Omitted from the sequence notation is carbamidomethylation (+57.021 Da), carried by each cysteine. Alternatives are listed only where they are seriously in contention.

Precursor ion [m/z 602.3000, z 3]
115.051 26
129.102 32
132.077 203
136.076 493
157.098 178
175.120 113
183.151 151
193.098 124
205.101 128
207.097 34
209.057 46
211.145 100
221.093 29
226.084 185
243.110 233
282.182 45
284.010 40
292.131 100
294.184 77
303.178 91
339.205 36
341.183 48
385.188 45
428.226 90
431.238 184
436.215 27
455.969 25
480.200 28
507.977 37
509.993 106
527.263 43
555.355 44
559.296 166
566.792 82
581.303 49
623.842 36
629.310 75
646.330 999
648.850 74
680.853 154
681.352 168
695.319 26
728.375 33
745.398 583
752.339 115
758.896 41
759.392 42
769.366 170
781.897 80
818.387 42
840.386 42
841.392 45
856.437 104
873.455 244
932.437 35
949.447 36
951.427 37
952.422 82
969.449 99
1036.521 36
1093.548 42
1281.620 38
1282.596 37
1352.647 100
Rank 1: NQPIAGMGYQVSQQQR
Probability correct: 99%
Modifications: none
Formula: C75H121N25O25S
Protein: Mastermind-like protein 2 (MAML2, Q8IZL2)
Protein positions: 697-712
Precursor neutral mass: 1803.878 Da
Order taken from the database: N1-Q2, P3-I4
Peak assignments: 175.120 (y1+) | 303.178 (y2+) | 431.238 (y3+) | 559.296 (y4+) | 646.330 (y5+) | 745.398 (y6+) | 873.455 (y7+) | 1036.521 (y8+) | 1093.548 (y9+) | 1281.620 (y11+) | 1352.647 (y12+) | 781.897 (y14++) | 243.110 (b2+) | 581.303 (b6+) | 769.366 (b8+) | 932.437 (b9+) | 629.310 (y5-NH3+) | 728.375 (y6-NH3+) | 856.437 (y7-NH3+) | 428.226 (y7-H2O++) | 226.084 (b2-NH3+) | 436.215 (b4-NH3+) | 695.319 (b7-NH3+) | 752.339 (b8-NH3+) | 183.151 (internal PI-CO) | 193.098 (internal GY-CO) | 211.145 (internal PI) | 221.093 (internal GY) | 282.182 (internal PIA) | 292.131 (internal YQ) | 339.205 (internal QPI) | 527.263 (internal PIAGMG) | 136.076 (Y immonium)

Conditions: The sample analysed here came from Homo sapiens. Fragmented using HCD.